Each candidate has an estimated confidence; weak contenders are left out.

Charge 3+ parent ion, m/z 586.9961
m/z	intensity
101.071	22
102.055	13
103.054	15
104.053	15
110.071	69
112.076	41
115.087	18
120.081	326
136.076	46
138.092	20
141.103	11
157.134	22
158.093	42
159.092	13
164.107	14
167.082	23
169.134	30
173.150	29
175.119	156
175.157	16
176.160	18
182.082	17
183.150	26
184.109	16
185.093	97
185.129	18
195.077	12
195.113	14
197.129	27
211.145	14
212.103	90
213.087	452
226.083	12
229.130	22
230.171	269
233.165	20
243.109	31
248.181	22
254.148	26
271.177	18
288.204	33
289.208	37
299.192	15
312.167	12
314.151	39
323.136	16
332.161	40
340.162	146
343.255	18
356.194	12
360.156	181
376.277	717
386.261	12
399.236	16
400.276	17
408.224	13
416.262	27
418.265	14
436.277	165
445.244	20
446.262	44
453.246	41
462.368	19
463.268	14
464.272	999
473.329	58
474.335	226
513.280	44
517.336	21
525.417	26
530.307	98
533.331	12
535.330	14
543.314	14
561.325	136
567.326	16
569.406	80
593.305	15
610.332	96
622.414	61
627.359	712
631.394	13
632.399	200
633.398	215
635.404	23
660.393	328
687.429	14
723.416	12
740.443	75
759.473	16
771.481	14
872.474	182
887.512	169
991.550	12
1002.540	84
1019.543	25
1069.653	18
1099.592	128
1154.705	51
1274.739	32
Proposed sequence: (+229.16)-SFPVPDFLPNQLR (very strong, 99%)
Modified residues: a TMT 6/10/11-plex tag on the N-terminus
Chemical formula: C80[13C]4H128N19[15N]O21
Calculated monoisotopic mass: 1757.9667 Da
Error: -0.2 ppm
Order not fixed by the main ion series: S1-F2
Fragment assignments:
* 464.272 = b2
* 627.359 = y5
* 213.087 = int(PD)
* 660.393 = b4
* 120.081 = imm F
* 230.171 = cleaved tag
* 632.399 = a4
* 872.474 = b6
* 360.156 = int(PDF)
* 887.512 = y7
* 436.277 = a2
* 175.119 = y1
* 340.162 = int(PNQ)
* 561.325 = b3
* 1099.592 = y9
* 530.307 = y4
* 185.093 = int(PD-CO)
* 610.332 = y5-NH3
* 212.103 = int(PN)
* 1002.540 = y8
* 740.443 = y6
* 446.262 = b2-H2O
* 513.280 = y4-NH3
* 158.093 = y1-NH3
* 453.246 = int(LPNQ)
* 289.208 = a1
* 288.204 = y2
* 243.109 = int(NQ)
* 169.134 = int(PV-CO)
* 197.129 = int(PV)
* 416.262 = y3
* 183.150 = int(LP-CO)
* 1019.543 = b7
* 101.071 = imm Q
* 271.177 = y2-NH3
* 399.236 = y3-NH3
* 184.109 = int(PN-CO)
* 543.314 = b3-H2O
* 211.145 = int(LP)
* 991.550 = a7
* 723.416 = y6-NH3
* 533.331 = a3
* 356.194 = int(NQL)

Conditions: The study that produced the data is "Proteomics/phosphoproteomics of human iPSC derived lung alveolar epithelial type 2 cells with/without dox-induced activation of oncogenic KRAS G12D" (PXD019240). The sample originates from Homo sapiens. Peptides were produced with trypsin as the protease. These spectra were measured on Q Exactive HF-X. Multiply charged fragments may be listed at their singly charged m/z, since the data were charge-deconvoluted.